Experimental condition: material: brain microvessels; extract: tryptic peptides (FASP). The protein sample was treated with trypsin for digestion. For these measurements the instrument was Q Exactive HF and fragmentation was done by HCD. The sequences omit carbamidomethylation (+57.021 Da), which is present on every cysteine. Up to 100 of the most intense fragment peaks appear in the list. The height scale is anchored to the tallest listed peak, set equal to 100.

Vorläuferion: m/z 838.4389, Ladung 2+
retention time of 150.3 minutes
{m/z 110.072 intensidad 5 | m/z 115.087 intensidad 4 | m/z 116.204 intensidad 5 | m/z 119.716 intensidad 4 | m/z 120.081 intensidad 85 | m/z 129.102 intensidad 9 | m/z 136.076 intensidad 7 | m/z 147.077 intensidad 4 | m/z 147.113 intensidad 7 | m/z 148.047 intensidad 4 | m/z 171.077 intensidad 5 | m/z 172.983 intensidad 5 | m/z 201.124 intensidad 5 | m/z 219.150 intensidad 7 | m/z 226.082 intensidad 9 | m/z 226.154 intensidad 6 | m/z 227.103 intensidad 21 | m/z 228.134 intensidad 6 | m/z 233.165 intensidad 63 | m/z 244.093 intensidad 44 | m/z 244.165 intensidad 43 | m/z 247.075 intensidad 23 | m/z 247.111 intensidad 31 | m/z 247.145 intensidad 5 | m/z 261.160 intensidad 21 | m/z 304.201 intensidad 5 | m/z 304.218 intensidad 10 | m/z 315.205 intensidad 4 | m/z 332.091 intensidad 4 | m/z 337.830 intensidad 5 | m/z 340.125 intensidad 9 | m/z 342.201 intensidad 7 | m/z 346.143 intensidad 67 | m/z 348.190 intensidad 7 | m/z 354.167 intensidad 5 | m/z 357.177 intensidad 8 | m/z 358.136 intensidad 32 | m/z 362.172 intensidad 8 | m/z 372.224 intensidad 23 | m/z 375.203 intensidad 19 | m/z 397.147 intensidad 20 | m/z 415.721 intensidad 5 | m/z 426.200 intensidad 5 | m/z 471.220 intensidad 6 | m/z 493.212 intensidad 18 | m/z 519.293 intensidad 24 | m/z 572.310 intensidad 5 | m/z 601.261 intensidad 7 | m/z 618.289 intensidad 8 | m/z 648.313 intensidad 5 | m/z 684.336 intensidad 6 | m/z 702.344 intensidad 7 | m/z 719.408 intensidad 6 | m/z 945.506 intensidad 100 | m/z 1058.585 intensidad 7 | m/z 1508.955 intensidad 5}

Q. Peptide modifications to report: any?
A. No modification to report.

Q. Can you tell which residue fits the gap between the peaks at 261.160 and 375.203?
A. The spacing of 114.043 matches asparagine (N), whose residue mass is 114.043.

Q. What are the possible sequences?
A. FLNENLPESIFGAPK 99%

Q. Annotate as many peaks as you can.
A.
ion	m/z
y9	945.506
immonium F	120.081
a2	233.165
internal NE	244.093
y2	244.165
internal NEN	358.136
y5	519.293
y4	372.224
internal PE	227.103
b2	261.160
b3	375.203
internal NEN-H2O	340.125
y1-H2O	129.102
internal NE-H2O	226.082
internal LNE	357.177
b5	618.289
y1	147.113
y10	1058.585
b5-NH3	601.261
internal SIF	348.190
internal LNEN	471.220
y7	719.408
y2-H2O	226.154
internal LN	228.134
internal SI	201.124
y8-H2O 2+	415.721
y3	315.205

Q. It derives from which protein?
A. Splicing factor 3B subunit 3 (SF3B3, Q15393), residues 842 to 856.

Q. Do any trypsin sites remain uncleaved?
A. Missed sites: 0.

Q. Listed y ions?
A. y1, y2, y3, y4, y5, y7, y9 and y10.

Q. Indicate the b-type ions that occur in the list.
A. b2, b3 and b5.